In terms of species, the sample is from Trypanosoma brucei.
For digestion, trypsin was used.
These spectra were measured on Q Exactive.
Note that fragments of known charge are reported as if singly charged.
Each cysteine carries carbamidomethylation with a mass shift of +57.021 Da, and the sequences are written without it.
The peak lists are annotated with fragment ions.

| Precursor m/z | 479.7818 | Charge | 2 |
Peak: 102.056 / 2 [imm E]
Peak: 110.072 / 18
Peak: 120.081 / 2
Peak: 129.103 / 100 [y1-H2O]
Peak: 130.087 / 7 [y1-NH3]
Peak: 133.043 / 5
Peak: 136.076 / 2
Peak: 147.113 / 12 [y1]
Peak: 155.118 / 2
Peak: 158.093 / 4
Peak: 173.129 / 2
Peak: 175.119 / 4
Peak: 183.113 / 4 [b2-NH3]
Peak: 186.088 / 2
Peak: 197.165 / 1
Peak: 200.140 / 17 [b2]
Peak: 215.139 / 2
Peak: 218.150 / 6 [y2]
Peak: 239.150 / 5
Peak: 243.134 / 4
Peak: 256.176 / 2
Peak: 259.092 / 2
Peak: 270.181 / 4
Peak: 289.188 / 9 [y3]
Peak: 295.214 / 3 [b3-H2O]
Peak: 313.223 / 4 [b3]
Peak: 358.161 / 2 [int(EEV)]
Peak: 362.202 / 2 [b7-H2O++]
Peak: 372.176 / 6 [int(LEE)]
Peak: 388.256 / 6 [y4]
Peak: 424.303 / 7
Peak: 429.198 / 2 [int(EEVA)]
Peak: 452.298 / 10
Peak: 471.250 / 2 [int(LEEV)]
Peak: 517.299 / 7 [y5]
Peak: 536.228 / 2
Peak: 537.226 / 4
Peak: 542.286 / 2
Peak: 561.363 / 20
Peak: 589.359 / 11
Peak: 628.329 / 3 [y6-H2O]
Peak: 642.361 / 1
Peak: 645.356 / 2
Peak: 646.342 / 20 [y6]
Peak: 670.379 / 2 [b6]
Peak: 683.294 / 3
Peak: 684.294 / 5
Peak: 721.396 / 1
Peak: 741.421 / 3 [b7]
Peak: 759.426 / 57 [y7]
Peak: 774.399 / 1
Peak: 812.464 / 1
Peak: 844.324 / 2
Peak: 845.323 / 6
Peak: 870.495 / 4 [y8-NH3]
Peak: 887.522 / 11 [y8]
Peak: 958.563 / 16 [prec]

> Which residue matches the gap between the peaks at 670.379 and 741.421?
The two peaks differ by 71.042; this matches alanine (A), residue mass 71.037.

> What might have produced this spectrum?
AKLEEVAAK, probability 99%

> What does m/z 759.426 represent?
The signal at m/z 759.426 is annotated y7: the last 7 residues (LEEVAAK), charge 1+.

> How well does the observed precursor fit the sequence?
Calculated m/z: 479.7820; error: -0.5 ppm.

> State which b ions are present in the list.
b2, b3, b6 and b7.

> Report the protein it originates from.
Arginine kinase (Tb09.160.4560, Q38EV2), residues 317 to 325 (other genes whose proteins hold it: 2).